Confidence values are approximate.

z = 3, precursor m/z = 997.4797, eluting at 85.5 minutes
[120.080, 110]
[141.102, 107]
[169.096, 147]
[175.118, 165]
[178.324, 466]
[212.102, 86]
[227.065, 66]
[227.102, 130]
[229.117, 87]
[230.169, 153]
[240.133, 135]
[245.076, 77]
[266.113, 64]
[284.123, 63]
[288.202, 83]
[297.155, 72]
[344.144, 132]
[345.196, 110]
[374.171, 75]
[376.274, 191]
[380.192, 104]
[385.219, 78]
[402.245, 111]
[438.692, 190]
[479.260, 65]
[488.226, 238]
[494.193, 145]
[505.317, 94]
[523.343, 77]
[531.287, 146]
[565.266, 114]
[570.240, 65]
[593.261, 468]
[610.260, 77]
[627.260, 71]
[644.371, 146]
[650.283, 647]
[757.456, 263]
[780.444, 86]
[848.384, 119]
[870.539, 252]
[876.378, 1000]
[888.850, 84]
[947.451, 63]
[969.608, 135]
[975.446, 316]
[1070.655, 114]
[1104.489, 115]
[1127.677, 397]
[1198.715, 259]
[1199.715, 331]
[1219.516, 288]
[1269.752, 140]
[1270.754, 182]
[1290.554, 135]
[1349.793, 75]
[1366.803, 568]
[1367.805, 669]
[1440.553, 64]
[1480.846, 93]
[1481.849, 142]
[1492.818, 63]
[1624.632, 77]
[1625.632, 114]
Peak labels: y1 175.12; y2 288.20; y3 402.25; y4 531.29; y5 644.37; y6 757.46; y7 870.54; y8 969.61; y9 1070.66; y10 1127.68; y11 1198.72; y12 1269.75; y13 1366.80; y14 1480.85; b1 345.20; b2 494.19; b3 593.26; b4 650.28; b6 876.38; b7 975.45; b8 1104.49; b9 1219.52; b10 1290.55; b13 1624.63; y3-NH3 385.22; a3 565.27; a6 848.38; a7 947.45; int(PA-CO) 141.10; int(PA) 169.10; int(NP) 212.10; int(EN(deam)-H2O) 227.07; int(PE) 227.10; int(EV) 229.12; int(PAA) 240.13; int(EN(deam)) 245.08; int(GPE-H2O) 266.11; int(GPE) 284.12; int(PAAG) 297.16; int(VEN(deam)) 344.14; int(PEVEN(deam)) 570.24; tag ion 230.17; y11 isotope 1199.72; y12 isotope 1270.75; y13 isotope 1367.81; y14 isotope 1481.85; b13 isotope 1625.63
Match: (tmt)-DC(mmts)VGPEVEN(deam)AC(mmts)ANPAAGTVILLENLR
Estimated confidence: 99%
Precursor mass error: -1.6 ppm | Explained intensity: 81% | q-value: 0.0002 | Organism: Mus musculus | Observed mass: 2989.417 Da | Order not fixed by the main ion series: P5-E6, C11-A12

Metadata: The sample comes from Mus musculus. Sample conditions: strain: C57BL/6J; material: quadriceps muscle; extract: TiO2 phosphopeptide enrichment (acetyl-lysine flow-through); sex: female; mixed groups: young, aged, aged + Corylin, pooled reference. Digestion was done with trypsin. Acquisition was done on Orbitrap Fusion Lumos.